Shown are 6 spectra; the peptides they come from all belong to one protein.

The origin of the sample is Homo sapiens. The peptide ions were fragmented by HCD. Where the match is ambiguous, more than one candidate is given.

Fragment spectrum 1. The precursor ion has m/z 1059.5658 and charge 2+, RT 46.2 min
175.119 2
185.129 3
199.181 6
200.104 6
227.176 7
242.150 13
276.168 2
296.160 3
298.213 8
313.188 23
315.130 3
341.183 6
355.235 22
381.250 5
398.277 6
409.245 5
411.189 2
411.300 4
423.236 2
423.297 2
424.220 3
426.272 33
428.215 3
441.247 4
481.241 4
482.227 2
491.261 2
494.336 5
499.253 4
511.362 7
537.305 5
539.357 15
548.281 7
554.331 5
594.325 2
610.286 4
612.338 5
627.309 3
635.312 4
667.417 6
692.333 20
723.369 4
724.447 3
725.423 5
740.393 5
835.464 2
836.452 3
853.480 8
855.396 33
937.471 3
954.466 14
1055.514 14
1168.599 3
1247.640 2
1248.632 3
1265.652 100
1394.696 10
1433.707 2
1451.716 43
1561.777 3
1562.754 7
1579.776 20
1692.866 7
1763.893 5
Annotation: 175.119 (y1 +R); 276.168 (y2 +T); 491.261 (y4 +SQ); 548.281 (y5 +G); 635.312 (y6 +S); 692.333 (y7 +G); 855.396 (y8 +Y); 954.466 (y9 +V); 1055.514 (y10 +T); 1168.599 (y11 +L); 1265.652 (y12 +P); 1394.696 (y13 +E); 1451.716 (y14 +G); 1579.776 (y15 +Q); 1692.866 (y16 +L); 1763.893 (y17 +A); 227.176 (b2 +IL); 355.235 (b3 +Q); 426.272 (b4 +A); 539.357 (b5 +L); 667.417 (b6 +Q); 853.480 (b8 +GE); 1247.640 (y12-H2O); 1248.632 (y12-NH3); 1433.707 (y14-H2O); 1561.777 (y15-H2O); 1562.754 (y15-NH3); 937.471 (y18-H2O++); 409.245 (b4-NH3); 835.464 (b8-H2O); 836.452 (b8-NH3); 199.181 (a2); 398.277 (a4); 511.362 (a5); 185.129 (int. AL); 200.104 (int. QA); 242.150 (int. LQ); 313.188 (int. LQA); 315.130 (int. QGE); 428.215 (int. LQGE); 441.247 (int. QALQ)
Sequence: ILQALQGEPLTVYGSGSQTR
Chance of being right: 0.99
Lower-ranked matches: none found

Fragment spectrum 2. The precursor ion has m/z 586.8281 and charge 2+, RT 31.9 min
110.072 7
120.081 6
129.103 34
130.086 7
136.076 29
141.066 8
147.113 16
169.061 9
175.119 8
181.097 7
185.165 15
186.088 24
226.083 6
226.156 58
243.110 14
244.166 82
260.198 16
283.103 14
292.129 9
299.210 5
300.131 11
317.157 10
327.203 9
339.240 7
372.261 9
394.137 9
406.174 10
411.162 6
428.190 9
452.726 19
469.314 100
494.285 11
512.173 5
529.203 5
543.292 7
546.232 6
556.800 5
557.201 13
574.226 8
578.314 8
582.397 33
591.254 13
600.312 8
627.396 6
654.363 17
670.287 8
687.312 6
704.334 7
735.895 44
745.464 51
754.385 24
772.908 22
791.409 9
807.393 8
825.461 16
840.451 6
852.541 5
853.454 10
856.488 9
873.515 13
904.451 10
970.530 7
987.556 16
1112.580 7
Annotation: 147.113 (y1 +K); 244.166 (y2 +P); 372.261 (y3 +K); 469.314 (y4 +P); 582.397 (y5 +I); 745.464 (y6 +Y); 873.515 (y7 +Q); 987.556 (y8 +N); 494.285 (y8++); 186.088 (b2 +AN); 300.131 (b3 +N); 428.190 (b4 +Q); 591.254 (b5 +Y); 704.334 (b6 +I); 129.103 (y1-H2O); 130.086 (y1-NH3); 226.156 (y2-H2O); 856.488 (y7-NH3); 970.530 (y8-NH3); 169.061 (b2-NH3); 283.103 (b3-NH3); 411.162 (b4-NH3); 574.226 (b5-NH3); 687.312 (b6-NH3); 578.314 (precursor-NH3++); 243.110 (int. NQ); 292.129 (int. QY); 339.240 (int. IPK); 406.174 (int. NQY); 136.076 (immonium Y)
Sequence: ANNQYIPKPK
Chance of being right: 0.99
Lower-ranked matches: none found

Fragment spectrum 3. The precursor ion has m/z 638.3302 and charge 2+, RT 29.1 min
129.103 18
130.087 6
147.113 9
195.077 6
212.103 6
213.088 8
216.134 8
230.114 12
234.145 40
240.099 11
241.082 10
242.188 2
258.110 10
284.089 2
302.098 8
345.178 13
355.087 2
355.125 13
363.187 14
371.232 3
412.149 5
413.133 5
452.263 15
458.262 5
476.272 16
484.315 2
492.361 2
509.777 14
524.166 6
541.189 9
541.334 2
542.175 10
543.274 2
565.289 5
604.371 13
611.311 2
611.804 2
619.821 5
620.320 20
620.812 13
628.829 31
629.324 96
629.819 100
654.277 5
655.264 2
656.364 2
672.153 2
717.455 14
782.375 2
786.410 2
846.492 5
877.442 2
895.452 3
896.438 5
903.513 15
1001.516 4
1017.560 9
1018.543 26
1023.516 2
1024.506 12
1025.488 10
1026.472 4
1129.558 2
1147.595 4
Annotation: 147.113 (y1 +K); 234.145 (y2 +S); 363.187 (y3 +E); 476.272 (y4 +I); 604.371 (y5 +K); 717.455 (y6 +L); 846.492 (y7 +E); 903.513 (y8 +G); 452.263 (y8++); 1018.543 (y9 +N[+0.9840]); 509.777 (y9++); 1147.595 (y10 +E); 258.110 (b2 +QE); 1129.558 (b10); 129.103 (y1-H2O); 130.087 (y1-NH3); 216.134 (y2-H2O); 345.178 (y3-H2O); 458.262 (y4-H2O); 1001.516 (y9-NH3); 565.289 (y10-H2O++); 240.099 (b2-H2O); 241.082 (b2-NH3); 355.125 (b3-H2O); 412.149 (b4-H2O); 413.133 (b4-NH3); 541.189 (b5-H2O); 542.175 (b5-NH3); 654.277 (b6-H2O); 655.264 (b6-NH3); 782.375 (b7-H2O); 895.452 (b8-H2O); 896.438 (b8-NH3); 1024.506 (b9-H2O); 1025.488 (b9-NH3); 230.114 (a2); 629.324 (precursor-H2O++); 629.819 (precursor-NH3++); 242.188 (int. LK); 284.089 (int. EN[+0.9840]G-H2O); 302.098 (int. EN[+0.9840]G); 371.232 (int. ELK); 484.315 (int. ELKI)
Sequence: QEN[+0.9840]GELKIESK
Chance of being right: 0.99
Lower-ranked matches: none found

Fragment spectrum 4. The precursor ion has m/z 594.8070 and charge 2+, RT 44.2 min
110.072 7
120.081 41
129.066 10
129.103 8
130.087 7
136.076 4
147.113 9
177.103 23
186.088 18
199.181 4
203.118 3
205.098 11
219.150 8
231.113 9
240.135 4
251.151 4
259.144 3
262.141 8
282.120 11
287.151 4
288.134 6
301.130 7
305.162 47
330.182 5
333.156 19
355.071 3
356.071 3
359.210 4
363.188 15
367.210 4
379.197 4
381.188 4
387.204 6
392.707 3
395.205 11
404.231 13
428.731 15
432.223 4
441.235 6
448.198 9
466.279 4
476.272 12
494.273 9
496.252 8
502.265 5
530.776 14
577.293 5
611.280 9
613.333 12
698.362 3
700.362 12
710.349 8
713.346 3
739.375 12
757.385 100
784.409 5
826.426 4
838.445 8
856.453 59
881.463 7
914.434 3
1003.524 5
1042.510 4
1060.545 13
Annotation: 147.113 (y1 +K); 262.141 (y2 +D); 363.188 (y3 +T); 476.272 (y4 +L); 613.333 (y5 +H); 700.362 (y6 +S); 757.385 (y7 +G); 379.197 (y7++); 856.453 (y8 +V); 428.731 (y8++); 1003.524 (y9 +F); 502.265 (y9++); 1060.545 (y10 +G); 530.776 (y10++); 129.066 (b2 +GA); 186.088 (b3 +G); 333.156 (b4 +F); 432.223 (b5 +V); 826.426 (b9); 129.103 (y1-H2O); 130.087 (y1-NH3); 739.375 (y7-H2O); 838.445 (y8-H2O); 305.162 (a4); 404.231 (a5); 177.103 (int. GF-CO); 205.098 (int. GF); 251.151 (int. HL); 282.120 (int. GSH); 381.188 (int. VGSH); 395.205 (int. GSHL); 110.072 (immonium H); 120.081 (immonium F)
Sequence: GAGFVGSHLTDK
Chance of being right: 0.99
Lower-ranked matches: none found

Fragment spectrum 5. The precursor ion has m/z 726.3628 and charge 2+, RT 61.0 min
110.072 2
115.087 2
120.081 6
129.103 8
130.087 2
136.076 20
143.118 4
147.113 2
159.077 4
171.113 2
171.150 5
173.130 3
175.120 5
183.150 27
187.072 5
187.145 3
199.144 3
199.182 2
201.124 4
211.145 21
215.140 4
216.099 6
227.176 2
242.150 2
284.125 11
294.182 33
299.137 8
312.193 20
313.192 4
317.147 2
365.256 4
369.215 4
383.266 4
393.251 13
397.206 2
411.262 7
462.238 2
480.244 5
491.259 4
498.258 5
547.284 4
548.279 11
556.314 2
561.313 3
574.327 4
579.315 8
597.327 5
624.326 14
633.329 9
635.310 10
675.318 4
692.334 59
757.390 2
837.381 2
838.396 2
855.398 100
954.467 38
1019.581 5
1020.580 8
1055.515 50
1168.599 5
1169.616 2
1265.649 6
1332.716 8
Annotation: 175.120 (y1 +R); 491.259 (y4 +SQT); 548.279 (y5 +G); 635.310 (y6 +S); 692.334 (y7 +G); 855.398 (y8 +Y); 954.467 (y9 +V); 1055.515 (y10 +T); 1168.599 (y11 +L); 1265.649 (y12 +P); 633.329 (y12++); 187.072 (b2 +GE); 284.125 (b3 +P); 397.206 (b4 +L); 498.258 (b5 +T); 597.327 (b6 +V); 837.381 (y8-H2O); 624.326 (y12-H2O++); 480.244 (b5-H2O); 579.315 (b6-H2O); 159.077 (a2); 369.215 (a4); 173.130 (int. TV-CO); 183.150 (int. PL-CO); 187.145 (int. LT-CO); 201.124 (int. TV); 211.145 (int. PL); 215.140 (int. LT); 216.099 (int. SQ); 294.182 (int. PLT-H2O); 299.137 (int. SQT-H2O); 312.193 (int. PLT); 317.147 (int. SQT); 411.262 (int. PLTV); 574.327 (int. PLTVY); 136.076 (immonium Y)
Sequence: GEPLTVYGSGSQTR
Chance of being right: 0.99
Lower-ranked matches: none found

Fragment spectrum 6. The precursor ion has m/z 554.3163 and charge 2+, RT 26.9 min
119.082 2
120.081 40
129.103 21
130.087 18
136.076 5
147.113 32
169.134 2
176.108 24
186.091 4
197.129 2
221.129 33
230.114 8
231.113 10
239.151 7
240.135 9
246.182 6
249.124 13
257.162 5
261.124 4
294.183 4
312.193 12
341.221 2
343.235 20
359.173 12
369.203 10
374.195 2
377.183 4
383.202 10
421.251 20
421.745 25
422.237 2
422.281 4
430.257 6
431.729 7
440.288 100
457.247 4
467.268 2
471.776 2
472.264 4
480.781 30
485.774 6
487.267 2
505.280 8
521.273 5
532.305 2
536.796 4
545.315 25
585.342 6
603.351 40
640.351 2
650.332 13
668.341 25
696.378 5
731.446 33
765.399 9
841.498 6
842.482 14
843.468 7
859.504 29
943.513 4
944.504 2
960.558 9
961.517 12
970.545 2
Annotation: 147.113 (y1 +K); 246.182 (y2 +V); 343.235 (y3 +P); 440.288 (y4 +P); 603.351 (y5 +Y); 731.446 (y6 +K); 859.504 (y7 +Q); 430.257 (y7++); 960.558 (y8 +T); 480.781 (y8++); 249.124 (b2 +FT); 377.183 (b3 +Q); 505.280 (b4 +K); 668.341 (b5 +Y); 765.399 (b6 +P); 383.202 (b6++); 431.729 (b7++ +P); 961.517 (b8 +V); 129.103 (y1-H2O); 130.087 (y1-NH3); 842.482 (y7-NH3); 421.745 (y7-NH3++); 471.776 (y8-H2O++); 231.113 (b2-H2O); 359.173 (b3-H2O); 487.267 (b4-H2O); 650.332 (b5-H2O); 374.195 (b6-H2O++); 943.513 (b8-H2O); 221.129 (a2); 640.351 (a5); 545.315 (precursor-H2O++); 169.134 (int. PV-CO); 197.129 (int. PV); 230.114 (int. TQ); 257.162 (int. QK); 261.124 (int. YP); 294.183 (int. PPV); 457.247 (int. YPPV); 521.273 (int. TQKY); 120.081 (immonium F); 136.076 (immonium Y)
Sequence: FTQKYPPVK
Chance of being right: 0.99
Lower-ranked matches: none found

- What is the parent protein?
  UDP-glucuronic acid decarboxylase 1 (UXS1, Q8NBZ7).

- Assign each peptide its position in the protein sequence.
  QENGELKIESK (44-54), FTQKYPPVK (73-81), GAGFVGSHLTDK (96-107), ILQALQGEPLTVYGSGSQTR (278-297), GEPLTVYGSGSQTR (284-297), ANNQYIPKPK (399-408).

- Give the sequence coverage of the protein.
  Covered: 62 of 420 residues = 15%.